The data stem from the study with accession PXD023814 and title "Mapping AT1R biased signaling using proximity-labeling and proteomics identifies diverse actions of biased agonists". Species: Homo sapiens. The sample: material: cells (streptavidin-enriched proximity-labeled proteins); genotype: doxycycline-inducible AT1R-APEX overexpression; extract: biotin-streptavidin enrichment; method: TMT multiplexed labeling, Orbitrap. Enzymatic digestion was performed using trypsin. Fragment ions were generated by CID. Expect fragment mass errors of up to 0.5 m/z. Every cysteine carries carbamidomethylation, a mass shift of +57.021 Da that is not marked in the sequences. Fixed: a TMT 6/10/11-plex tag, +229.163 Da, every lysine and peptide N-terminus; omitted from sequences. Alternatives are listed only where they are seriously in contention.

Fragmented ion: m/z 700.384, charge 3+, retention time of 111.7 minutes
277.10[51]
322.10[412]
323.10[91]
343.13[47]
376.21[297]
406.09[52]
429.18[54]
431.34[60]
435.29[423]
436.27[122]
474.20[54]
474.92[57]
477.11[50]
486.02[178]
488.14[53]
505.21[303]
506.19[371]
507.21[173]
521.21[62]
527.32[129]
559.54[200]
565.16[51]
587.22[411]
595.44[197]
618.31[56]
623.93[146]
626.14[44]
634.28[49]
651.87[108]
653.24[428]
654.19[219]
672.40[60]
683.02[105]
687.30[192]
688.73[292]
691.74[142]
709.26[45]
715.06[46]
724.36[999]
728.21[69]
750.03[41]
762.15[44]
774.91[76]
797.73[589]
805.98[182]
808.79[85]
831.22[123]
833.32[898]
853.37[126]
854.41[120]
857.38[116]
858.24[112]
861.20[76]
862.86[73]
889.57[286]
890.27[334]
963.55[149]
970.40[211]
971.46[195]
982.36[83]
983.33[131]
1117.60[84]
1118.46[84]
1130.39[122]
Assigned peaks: 322.10: y2; 435.29: y3; 506.19: y4; 653.24: y5; 724.36: y6; 853.37: y7; 982.36: y8; 565.16: y9 2+; 343.13: b1; 527.32: b3; 857.38: b6; 970.40: b7; 1117.60: b8; 559.54: b8 2+; 623.93: b9 2+; 688.73: b10 2+; 797.73: b12 2+; 833.32: b13 2+; 889.57: b14 2+; 488.14: y4-H2O; 436.27: y3 isotope; 654.19: y5 isotope
Top candidate: IAISNELFEEAFAIFR 99%
Elemental formula: C96[13C]4H152N21[15N]O27; Monoisotopic mass: 2098.1302 Da; Intensity explained: 56%; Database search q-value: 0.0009; Stretches of unproven order: A2-I3, S4-E6, F15-R16